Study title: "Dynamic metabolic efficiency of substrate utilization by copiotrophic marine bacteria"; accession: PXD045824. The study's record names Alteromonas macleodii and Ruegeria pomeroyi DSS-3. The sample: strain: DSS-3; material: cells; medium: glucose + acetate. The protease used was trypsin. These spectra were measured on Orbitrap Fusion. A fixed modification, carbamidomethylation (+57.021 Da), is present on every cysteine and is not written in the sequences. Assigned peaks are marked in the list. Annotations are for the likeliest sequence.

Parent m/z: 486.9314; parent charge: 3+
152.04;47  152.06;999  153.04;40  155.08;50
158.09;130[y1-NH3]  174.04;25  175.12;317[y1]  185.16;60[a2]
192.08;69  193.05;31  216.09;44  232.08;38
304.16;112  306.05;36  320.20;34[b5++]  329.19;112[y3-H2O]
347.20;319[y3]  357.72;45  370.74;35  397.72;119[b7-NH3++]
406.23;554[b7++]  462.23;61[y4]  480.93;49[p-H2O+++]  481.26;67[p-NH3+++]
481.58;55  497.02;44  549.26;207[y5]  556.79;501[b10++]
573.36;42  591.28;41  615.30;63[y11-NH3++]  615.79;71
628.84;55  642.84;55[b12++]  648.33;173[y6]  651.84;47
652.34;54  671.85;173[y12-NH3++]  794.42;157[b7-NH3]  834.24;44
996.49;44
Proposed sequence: VLRNRGDVSDATR
Conf.: 0.99
Formula: C58H103N23O21 | Calculated mass: 1457.7699 Da | Precursor error: +1.7 ppm | Matched intensity: 60% | Measured neutral mass: 1457.772 Da | Residues the ladder does not order: V1-R5, G6-D7, A11-T12